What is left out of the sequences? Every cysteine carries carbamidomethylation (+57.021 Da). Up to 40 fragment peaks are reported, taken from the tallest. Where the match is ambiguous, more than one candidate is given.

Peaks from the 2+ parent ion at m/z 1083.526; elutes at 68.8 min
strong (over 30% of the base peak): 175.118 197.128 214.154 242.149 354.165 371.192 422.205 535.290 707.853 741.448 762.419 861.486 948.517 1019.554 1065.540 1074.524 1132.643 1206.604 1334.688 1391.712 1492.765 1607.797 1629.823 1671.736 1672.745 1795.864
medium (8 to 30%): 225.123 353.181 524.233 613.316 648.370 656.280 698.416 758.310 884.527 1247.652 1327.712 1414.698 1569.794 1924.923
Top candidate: QIESTDTGSDLASVNILM[+15.9949]QK
Certainty: probable, 90%
Other candidates: none
Calculated mass: 2165.0522 Da; Share of listed intensity explained: 68%; Neutral mass: 2165.037 Da
Labelled peaks: 422.21 y3 +M[+15.9949]QK | 535.29 y4 +L | 648.37 y5 +I | 762.42 y6 +N | 861.49 y7 +V | 948.52 y8 +S | 1019.55 y9 +A | 1132.64 y10 +L | 1247.65 y11 +D | 1334.69 y12 +S | 1391.71 y13 +G | 1492.77 y14 +T | 1607.80 y15 +D | 1795.86 y17 +ST | 1924.92 y18 +E | 242.15 b2 +QI | 371.19 b3 +E | 698.42 y6-CH4SO | 1327.71 y13-CH4SO | 225.12 b2-NH3 | 353.18 b3-H2O | 354.17 b3-NH3 | 656.28 b6-H2O | 758.31 b7-NH3 | 214.15 a2 | 1074.52 prec-H2O++

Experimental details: In terms of species, the sample is from Nasonia vitripennis. Proteins were cut into peptides with trypsin. MS instrument: Q Exactive HF.